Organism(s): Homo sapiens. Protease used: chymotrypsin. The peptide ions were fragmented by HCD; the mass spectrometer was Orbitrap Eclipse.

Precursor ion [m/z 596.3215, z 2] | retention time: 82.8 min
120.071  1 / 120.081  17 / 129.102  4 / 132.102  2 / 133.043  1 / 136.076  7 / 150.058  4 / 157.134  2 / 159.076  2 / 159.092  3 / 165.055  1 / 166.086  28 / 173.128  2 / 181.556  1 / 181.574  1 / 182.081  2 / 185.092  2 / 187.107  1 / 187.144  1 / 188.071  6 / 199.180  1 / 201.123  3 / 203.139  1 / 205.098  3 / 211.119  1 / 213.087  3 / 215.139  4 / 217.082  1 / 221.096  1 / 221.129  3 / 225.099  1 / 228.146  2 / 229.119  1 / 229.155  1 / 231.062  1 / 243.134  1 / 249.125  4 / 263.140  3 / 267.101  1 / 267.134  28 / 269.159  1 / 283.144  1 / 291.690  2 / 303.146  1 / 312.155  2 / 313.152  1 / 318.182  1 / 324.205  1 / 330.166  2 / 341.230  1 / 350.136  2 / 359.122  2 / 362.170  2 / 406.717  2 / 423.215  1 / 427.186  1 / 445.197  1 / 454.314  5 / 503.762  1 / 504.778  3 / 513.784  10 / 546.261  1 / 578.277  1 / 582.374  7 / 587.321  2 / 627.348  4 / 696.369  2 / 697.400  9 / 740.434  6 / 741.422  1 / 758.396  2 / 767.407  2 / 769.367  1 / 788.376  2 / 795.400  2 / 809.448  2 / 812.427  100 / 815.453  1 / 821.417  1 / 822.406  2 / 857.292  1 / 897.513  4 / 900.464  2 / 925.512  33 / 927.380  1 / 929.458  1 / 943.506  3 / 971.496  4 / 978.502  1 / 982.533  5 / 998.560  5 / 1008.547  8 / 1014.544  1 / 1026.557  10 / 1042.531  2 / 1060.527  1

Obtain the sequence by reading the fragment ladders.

From precursor m/z 596.3215 and charge 2+, the neutral mass comes to 1190.628 Da.

b series from the N-terminal end, starting value H+ (1.007):
b2 228.146: +227.139 = maybe A + R, or L/I + N, or Q + V; order not shown
b3 341.230: +113.084 = L/I
b4 454.314: +113.084 = L/I
b5 582.374: +128.060 = Q
b6 697.400: +115.026 = D
b7 812.427: +115.027 = D
b8 925.512: +113.085 = L/I
b9 1026.557: +101.045 = T
Between the last b ion and the whole peptide (MH+ - H2O): 147.07 = F

What the steps support is <gap 227.139>LLQDDLTF; they leave the rest open. L stands for leucine or isoleucine, which have the same mass.

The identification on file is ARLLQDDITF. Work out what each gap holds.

227.139 = AR (calculated 227.138)
Peptide mass: 1190.630 Da (calculated).

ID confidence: near certain, 99%
Fragment assignments: imm F (120.081), y1 (166.086), int IT-CO (187.144), int DI-CO (201.123), b2-NH3 (211.119), int IT (215.139), b2 (228.146), int DI (229.119), int DD (231.062), y2-H2O (249.125), y2 (267.134), b5++ (291.690), int DIT-H2O (312.155), b3-NH3 (324.205), int DIT (330.166), b3 (341.230), int QDD (359.122), b7++ (406.717), int DDIT (445.197), b4 (454.314), b9-H2O++ (504.778), b9++ (513.784), b5 (582.374), precursor-H2O++ (587.321), b6 (697.400), b7-NH3 (795.400), b7 (812.427), a8 (897.513), b8 (925.512), a9 (998.560), b9-H2O (1008.547), b9 (1026.557)